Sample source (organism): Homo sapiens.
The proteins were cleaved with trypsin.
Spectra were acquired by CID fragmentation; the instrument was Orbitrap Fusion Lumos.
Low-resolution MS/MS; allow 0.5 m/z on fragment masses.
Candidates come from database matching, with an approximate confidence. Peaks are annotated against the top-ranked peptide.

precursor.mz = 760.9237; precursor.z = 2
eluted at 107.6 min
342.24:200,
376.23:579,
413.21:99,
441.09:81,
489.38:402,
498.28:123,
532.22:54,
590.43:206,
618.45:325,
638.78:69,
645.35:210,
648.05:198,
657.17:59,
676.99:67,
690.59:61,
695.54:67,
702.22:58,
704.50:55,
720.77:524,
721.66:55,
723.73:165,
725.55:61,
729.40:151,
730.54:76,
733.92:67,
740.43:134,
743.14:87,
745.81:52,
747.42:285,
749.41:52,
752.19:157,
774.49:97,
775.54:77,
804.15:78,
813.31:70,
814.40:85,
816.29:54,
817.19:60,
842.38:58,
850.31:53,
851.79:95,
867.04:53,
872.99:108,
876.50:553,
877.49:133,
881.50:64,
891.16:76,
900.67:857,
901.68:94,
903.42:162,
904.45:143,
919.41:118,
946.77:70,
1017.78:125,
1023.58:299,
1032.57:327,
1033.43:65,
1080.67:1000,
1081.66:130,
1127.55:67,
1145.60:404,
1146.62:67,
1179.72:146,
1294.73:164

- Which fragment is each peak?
  376.23 y1 +K[TMT6plex] | 489.38 y2 +L | 618.45 y3 +E | 747.42 y4 +E | 876.50 y5 +E | 1023.58 y6 +F | 1080.67 y7 +G | 1179.72 y8 +V | 590.43 y8²⁺ | 1294.73 y9 +D | 648.05 y9²⁺ | 704.50 y10²⁺ +L | 342.24 b3 +ILD | 498.28 b5 +VG | 645.35 b6 +F | 774.49 b7 +E | 903.42 b8 +E | 1032.57 b9 +E | 1145.60 b10 +L | 729.40 y4-H2O | 1127.55 b10-H2O | 413.21 a4 | 752.19 prec-H2O²⁺ | 877.49 y5 isotope | 1033.43 b9 isotope | 1081.66 y7 isotope | 1146.62 b10 isotope

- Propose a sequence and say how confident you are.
  ILDVGFEEELK[TMT6plex]
ID confidence: secure, 99%
Close rivals: -

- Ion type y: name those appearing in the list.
  y1, y2, y3, y4, y5, y6, y7, y8, y9 and y10.

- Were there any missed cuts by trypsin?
  No site was missed.

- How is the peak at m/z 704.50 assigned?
  That peak, m/z 704.50, is y10²⁺: the last 10 residues (LDVGFEEELK), charge 2+.